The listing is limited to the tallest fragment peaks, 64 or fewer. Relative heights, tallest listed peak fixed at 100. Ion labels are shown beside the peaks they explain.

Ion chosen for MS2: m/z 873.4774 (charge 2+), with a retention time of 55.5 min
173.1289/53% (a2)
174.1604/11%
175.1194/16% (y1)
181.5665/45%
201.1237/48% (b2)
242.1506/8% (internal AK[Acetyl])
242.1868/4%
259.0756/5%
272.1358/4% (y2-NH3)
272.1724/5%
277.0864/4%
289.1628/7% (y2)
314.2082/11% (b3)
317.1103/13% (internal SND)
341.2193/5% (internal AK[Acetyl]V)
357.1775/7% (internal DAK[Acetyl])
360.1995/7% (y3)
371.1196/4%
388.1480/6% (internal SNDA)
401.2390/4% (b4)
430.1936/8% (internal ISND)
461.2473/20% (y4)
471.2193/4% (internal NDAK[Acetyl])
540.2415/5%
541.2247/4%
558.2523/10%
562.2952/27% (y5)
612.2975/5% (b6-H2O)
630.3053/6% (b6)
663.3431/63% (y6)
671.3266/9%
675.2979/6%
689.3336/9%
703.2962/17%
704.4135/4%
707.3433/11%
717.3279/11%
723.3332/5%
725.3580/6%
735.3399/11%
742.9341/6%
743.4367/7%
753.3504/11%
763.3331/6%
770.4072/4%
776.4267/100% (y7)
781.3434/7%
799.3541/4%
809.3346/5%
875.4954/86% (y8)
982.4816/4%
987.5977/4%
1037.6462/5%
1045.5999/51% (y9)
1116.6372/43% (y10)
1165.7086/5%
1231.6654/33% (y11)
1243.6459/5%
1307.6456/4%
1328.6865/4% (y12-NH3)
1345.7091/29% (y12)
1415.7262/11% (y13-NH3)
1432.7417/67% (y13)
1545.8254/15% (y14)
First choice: SIISNDAK[Acetyl]VLTTTANR
Estimated probability: 99%
Calculated monoisotopic mass: 1744.9319 Da
Mass error: +4.8 ppm
Share of listed intensity explained: 74%
Bonds covered: 14 of 15
Species: Saccharomyces cerevisiae

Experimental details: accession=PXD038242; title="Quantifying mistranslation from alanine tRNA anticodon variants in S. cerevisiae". The sample under study is from Saccharomyces cerevisiae. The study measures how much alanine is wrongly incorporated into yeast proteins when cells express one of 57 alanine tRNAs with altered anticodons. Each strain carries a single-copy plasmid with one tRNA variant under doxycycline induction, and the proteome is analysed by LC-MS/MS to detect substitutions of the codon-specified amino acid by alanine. Proteolytic enzyme: trypsin. The measurements used Orbitrap Eclipse as the mass spectrometer and HCD for fragmentation.